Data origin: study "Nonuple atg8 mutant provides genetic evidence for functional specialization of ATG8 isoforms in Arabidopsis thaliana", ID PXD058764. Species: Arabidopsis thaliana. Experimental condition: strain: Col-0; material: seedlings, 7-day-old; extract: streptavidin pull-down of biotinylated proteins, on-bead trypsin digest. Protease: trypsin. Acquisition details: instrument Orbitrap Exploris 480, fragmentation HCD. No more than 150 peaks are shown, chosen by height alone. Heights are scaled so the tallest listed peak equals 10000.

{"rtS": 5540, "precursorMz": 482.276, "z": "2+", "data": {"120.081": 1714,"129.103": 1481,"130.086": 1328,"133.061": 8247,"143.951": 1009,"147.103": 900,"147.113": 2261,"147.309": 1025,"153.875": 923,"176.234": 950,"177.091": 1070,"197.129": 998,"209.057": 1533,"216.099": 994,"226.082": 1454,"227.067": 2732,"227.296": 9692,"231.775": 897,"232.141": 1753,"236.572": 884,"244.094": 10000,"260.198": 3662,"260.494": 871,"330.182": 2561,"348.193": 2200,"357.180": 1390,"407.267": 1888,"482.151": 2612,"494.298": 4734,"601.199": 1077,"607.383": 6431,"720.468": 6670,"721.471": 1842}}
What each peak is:
- 120.081: immonium F
- 129.103: y1-H2O
- 130.086: y1-NH3
- 147.113: y1
- 216.099: a2
- 226.082: b2-H2O
- 227.067: b2-NH3
- 244.094: b2
- 260.198: y2
- 330.182: internal LSF-H2O
- 348.193: internal LSF
- 357.180: b3
- 407.267: y3
- 494.298: y4
- 607.383: y5
- 720.468: y6
- 721.471: y6 iso1
First choice: DQILSFLK
How sure: fairly high, 90%
Mods: none
Matched intensity: 61%
Bonds covered: 6 of 7
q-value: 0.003
Observed mass: 962.537 Da
Residues whose order the peaks leave open: D1-Q2